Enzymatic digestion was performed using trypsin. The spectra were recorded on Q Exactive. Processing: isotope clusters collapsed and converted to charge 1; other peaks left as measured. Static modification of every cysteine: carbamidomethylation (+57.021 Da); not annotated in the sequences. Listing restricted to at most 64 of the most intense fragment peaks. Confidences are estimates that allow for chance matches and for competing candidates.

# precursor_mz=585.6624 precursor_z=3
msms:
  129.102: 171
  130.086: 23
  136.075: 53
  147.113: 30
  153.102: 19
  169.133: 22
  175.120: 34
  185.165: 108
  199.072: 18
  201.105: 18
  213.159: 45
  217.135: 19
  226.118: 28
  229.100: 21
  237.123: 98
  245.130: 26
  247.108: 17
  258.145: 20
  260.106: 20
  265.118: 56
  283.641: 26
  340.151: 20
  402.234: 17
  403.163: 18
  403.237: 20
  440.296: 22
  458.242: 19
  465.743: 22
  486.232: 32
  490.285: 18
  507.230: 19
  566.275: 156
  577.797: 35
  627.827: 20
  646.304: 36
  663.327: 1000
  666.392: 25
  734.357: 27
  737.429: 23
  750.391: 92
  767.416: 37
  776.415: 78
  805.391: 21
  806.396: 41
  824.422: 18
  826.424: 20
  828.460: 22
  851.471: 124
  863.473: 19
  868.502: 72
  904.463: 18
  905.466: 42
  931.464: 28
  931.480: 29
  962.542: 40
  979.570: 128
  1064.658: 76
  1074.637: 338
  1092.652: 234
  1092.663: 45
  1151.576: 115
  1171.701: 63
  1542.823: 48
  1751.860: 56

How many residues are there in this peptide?
Its length is 15 residues.

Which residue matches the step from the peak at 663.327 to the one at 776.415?
The distance between the peaks is 113.088, which fits the residue mass of leucine or isoleucine (L/I), 113.084.

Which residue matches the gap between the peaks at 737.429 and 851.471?
Peak-to-peak difference 114.042; matches asparagine (N), residue mass 114.043.

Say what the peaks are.
y1 +R 175.120, y4 +PMY 566.275, y4++ 283.641, y5 +P 663.327, y6 +L 776.415, y13 1542.823, y14++ +L 828.460, b2 +VL 213.159, b4 +AR 440.296, b6 +PE 666.392, b7 +A 737.429, b8 +N 851.471, b9 +K 979.570, b9++ 490.285, b10 +L 1092.652, y5-NH3 646.304, b9-NH3 962.542, b10-H2O 1074.637, b11-H2O 1171.701, a2 185.165, a10 1064.658, internal PM-CO 201.105, internal PM 229.100, immonium Y 136.075

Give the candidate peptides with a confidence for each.
1. VLARPEANKLPPMYR [confident]